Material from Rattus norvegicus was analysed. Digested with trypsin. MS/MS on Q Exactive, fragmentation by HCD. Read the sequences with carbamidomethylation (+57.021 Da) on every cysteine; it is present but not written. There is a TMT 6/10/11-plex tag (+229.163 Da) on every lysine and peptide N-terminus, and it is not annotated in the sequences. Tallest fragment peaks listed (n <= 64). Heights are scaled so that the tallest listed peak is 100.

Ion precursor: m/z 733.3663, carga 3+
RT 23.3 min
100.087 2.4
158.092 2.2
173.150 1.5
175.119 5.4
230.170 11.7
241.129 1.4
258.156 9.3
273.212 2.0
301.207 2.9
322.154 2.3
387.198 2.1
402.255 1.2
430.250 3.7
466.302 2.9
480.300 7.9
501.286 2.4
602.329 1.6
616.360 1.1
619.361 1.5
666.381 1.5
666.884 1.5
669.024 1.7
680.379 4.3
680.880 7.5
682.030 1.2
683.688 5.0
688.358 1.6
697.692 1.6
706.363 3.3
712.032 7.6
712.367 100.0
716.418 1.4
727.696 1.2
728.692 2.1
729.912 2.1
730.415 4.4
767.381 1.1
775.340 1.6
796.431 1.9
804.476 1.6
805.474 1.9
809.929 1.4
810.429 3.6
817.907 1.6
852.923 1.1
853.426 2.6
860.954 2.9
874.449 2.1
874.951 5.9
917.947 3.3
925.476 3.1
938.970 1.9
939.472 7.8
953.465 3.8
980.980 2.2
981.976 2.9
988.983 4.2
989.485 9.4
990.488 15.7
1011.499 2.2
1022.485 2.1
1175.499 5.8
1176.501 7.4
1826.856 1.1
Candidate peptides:
1) AEATKPSSEVCEEM(+15.99)R 0.90
Molecular formula: C84[13C]8H154N22[15N]2O33S2; Theoretical neutral mass: 2197.0761 Da; Error: +0.5 ppm; Bond coverage: 11 of 14; From protein: Ankycorbin (Rai14, Q5U312); Position in protein: 565-579
Interpreted peaks: {"230.170": "tag ion", "258.156": "y2-CH4SO", "480.300": "b5++", "712.032": "parent-CH4SO+++", "1176.501": "y10-CH4SO iso1", "1175.499": "y10-CH4SO", "175.119": "y1", "680.379": "b9++", "430.250": "b2", "301.207": "b1", "501.286": "b3", "322.154": "y2", "158.092": "y1-NH3", "729.912": "b10++", "387.198": "y3-CH4SO", "874.449": "b12++", "273.212": "a1", "938.970": "b13++", "775.340": "y6-CH4SO", "602.329": "b4", "809.929": "b11++", "402.255": "a2", "727.696": "parent-NH3+++"}